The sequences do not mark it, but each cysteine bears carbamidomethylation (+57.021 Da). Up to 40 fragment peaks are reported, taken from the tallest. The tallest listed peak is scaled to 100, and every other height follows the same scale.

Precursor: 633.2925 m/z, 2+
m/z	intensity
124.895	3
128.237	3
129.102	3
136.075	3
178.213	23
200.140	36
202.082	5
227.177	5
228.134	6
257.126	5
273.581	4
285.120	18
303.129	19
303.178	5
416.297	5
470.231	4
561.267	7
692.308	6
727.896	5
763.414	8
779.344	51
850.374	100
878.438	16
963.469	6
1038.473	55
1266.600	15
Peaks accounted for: [(202.08, "b2+"), (285.12, "b3-H2O+"), (303.13, "b3+"), (303.18, "y3+"), (470.23, "b5-NH3+"), (561.27, "y5+"), (692.31, "y6+"), (779.34, "y7+"), (850.37, "y8+"), (963.47, "y9+")]
Rank 1: SNTIASMEEAGR (0.99)
Modified residues: none; Calculated monoisotopic mass: 1264.5718 Da; Error: -1.0 ppm; Bonds covered: 7 of 11; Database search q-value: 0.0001; Observed mass: 1264.570 Da; Order taken from the database: S1-N2, A10-R12

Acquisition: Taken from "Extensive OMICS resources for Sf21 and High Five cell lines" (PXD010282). Species in the dataset: Spodoptera frugiperda and Trichoplusia ni. Experimental condition: strain: High Five; material: cells; extract: tryptic peptides, high pH reversed-phase prefractionated; method: MaxQuant Andromeda peak list, HCD FTMS. Digestion protease: trypsin. Fragment m/z values are singly charged equivalents where a charge could be assigned, and as recorded otherwise.